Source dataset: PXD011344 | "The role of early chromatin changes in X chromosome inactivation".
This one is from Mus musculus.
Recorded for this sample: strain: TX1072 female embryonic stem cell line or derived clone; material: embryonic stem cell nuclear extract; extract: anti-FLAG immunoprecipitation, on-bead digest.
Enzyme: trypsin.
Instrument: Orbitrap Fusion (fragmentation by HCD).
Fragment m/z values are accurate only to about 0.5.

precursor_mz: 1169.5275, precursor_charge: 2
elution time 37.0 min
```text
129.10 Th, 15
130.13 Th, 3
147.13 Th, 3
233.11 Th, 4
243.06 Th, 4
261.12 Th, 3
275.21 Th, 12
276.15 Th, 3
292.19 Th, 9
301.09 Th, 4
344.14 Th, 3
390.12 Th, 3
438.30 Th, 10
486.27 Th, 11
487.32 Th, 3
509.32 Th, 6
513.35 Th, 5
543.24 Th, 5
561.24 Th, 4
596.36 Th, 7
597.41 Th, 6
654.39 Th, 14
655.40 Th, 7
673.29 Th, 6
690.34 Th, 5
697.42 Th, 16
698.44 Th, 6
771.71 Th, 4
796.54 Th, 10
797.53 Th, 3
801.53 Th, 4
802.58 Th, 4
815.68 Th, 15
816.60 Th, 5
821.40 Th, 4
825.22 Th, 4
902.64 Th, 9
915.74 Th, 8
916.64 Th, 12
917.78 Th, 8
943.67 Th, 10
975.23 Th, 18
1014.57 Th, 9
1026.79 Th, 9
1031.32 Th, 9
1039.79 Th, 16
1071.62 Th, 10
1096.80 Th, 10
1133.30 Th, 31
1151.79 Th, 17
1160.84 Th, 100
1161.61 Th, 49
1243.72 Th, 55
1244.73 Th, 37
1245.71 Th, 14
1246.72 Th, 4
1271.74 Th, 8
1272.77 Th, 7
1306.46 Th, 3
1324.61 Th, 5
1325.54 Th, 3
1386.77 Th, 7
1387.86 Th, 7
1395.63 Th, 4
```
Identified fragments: 129.10 [y1-H2O], 147.13 [y1], 233.11 [a2], 243.06 [b2-H2O], 261.12 [b2], 275.21 [y2], 390.12 [b3], 438.30 [y3], 486.27 [b4-H2O], 509.32 [y4], 543.24 [b5-H2O], 561.24 [b5], 596.36 [y5], 673.29 [b6-NH3], 690.34 [b6], 697.42 [y6], 698.44 [y6 isotope], 796.54 [y7], 797.53 [y7 isotope], 821.40 [b14 2+], 943.67 [y8], 975.23 [y17 2+], 1014.57 [y9], 1039.79 [y18 2+], 1160.84 [precursor-H2O 2+], 1271.74 [y11], 1272.77 [y11 isotope], 1306.46 [b11-H2O], 1324.61 [b11], 1325.54 [b11 isotope], 1386.77 [y12], 1387.86 [y12 isotope], 1395.63 [b12]
Call: EMENGEFDDKEAFVTSAYKK - 99%
Modified residues: none; Chemical formula: C102H152N24O37S; Theoretical neutral mass: 2337.0471 Da; Mass error: -2.8 ppm; Explained intensity: 47%; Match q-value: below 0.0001; Protein match: Nuclear speckle splicing regulatory protein 1 (Nsrp1, Q5NCR9); Protein positions: 130-149; Species: Mus musculus